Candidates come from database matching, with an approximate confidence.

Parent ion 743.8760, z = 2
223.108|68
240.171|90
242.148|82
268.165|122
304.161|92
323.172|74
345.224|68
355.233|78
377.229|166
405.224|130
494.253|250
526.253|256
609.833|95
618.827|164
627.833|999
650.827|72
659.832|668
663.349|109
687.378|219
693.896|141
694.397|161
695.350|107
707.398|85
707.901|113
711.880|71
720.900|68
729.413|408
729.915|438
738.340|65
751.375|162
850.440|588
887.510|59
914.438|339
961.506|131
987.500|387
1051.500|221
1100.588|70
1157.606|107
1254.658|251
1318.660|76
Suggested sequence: PAPGLHYNTTM[+15.9949]LR
Confidence: almost certain, 99%
Molecular formula: C65H103N19O19S | Monoisotopic mass: 1485.7398 Da | Mass error: -1.6 ppm | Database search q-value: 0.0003 | Cleavage: one end was not made by the enzyme | Order not fixed by the main ion series: P3-G4, N8-R13
Annotated peaks:
  751.38 y6
  914.44 y7 +Y
  1051.50 y8 +H
  526.25 y8^2
  1318.66 y11 +PGL
  659.83 y11^2
  695.35 y12^2 +A
  323.17 b4
  687.38 y6-64
  850.44 y7-64
  987.50 y8-64
  494.25 y8-64^2
  1100.59 y9-64
  1157.61 y10-64
  1254.66 y11-64
  627.83 y11-64^2
  650.83 y11-18^2
  663.35 y12-64^2
  711.88 precursor-64^2
  268.17 internal PGL
  405.22 internal PGLH

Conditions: The specimen is from Chlorobaculum tepidum TLS. Conditions of this sample: material: whole cell lysate; time: 40 hours post incubation. Digested with trypsin. How were the ions fragmented? By HCD.